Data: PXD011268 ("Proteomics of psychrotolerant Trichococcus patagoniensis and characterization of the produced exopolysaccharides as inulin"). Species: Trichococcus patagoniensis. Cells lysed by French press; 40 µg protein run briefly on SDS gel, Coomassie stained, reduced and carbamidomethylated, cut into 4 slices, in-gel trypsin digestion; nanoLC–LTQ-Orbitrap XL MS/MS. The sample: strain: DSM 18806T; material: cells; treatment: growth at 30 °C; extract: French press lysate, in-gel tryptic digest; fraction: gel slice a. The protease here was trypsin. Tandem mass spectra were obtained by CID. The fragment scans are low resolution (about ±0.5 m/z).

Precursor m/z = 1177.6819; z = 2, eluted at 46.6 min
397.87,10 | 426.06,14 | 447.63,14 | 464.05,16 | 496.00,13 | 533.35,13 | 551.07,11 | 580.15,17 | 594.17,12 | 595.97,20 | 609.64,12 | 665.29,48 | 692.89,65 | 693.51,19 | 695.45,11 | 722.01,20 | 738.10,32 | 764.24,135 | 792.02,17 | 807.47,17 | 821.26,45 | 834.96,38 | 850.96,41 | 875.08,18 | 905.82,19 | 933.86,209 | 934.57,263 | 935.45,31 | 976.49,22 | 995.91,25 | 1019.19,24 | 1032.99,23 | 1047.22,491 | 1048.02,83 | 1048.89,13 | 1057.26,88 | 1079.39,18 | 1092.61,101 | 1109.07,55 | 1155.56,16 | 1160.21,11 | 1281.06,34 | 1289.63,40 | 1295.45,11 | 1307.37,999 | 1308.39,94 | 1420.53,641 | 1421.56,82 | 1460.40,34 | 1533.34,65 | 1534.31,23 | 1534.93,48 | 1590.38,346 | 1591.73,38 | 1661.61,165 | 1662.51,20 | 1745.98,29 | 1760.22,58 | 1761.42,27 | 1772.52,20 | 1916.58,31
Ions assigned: 665.29 = a8; 764.24 = b9; 821.26 = b10; 934.57 = b11; 935.45 = b11 13C; 1047.22 = b12; 1057.26 = y21²⁺; 1092.61 = y22²⁺; 1289.63 = y12-H2O; 1307.37 = y12; 1308.39 = y12 13C; 1420.53 = y13; 1421.56 = y13 13C; 1460.40 = b16; 1590.38 = y15; 1661.61 = y16; 1662.51 = y16 13C; 1745.98 = b19
Possible sequences:
  VAAPVGVVAGIIPTTNPTSTTIFK | 0.90
PTMs: none
Formula: C108H180N26O32
Monoisotopic mass: 2353.3257 Da
Precursor mass error: +10.0 ppm
Explained intensity: 74%
Species: Trichococcus patagoniensis
Neutral mass: 2353.349 Da
Order not fixed by the main ion series: V1-A2, P4-V8, P13-N16, P17-S19, T20-K24